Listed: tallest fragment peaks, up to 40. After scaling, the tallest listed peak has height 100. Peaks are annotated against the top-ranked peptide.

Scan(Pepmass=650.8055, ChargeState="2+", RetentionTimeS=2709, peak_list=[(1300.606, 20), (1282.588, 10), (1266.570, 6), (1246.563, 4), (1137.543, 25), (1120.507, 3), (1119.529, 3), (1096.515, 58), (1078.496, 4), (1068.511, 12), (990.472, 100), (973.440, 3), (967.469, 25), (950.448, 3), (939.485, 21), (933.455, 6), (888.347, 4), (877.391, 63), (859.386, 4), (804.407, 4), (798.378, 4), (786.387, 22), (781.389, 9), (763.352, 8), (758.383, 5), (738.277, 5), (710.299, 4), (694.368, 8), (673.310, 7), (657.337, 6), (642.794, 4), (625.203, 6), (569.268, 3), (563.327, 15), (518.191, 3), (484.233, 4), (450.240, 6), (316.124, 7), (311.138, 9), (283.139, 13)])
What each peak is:
| m/z | ion |
|---|---|
| 763.35 | y5 |
| 877.39 | y6 |
| 990.47 | y7 |
| 1137.54 | y8 |
| 569.27 | y8^2 |
| 311.14 | b2 |
| 694.37 | b5 |
| 781.39 | b6 |
| 967.47 | b7 |
| 484.23 | b7^2 |
| 1096.52 | b8 |
| 316.12 | y2-H2O |
| 859.39 | y6-H2O |
| 973.44 | y7-NH3 |
| 1119.53 | y8-H2O |
| 1120.51 | y8-NH3 |
| 950.45 | b7-NH3 |
| 1078.50 | b8-H2O |
| 283.14 | a2 |
| 939.49 | a7 |
| 1068.51 | a8 |
| 1300.61 | precursor |
Proposed sequence: YFINRSWEW - high
Mods: none; Chemical formula: C64H81N15O15; Calculated mass: 1299.6037 Da; Precursor mass error: -5.5 ppm; Cleavages seen: 8 of 8; Species: Homo sapiens

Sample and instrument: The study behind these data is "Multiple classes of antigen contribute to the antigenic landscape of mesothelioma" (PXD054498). The biological material was derived from Homo sapiens. Recorded for this sample: material: pleural effusion cells; clinical group: epithelioid malignant pleural mesothelioma; extract: HLA class I peptides (W6/32 immunoprecipitation). The samples were not digested with a protease. Instrument | Bruker Daltonics timsTOF series.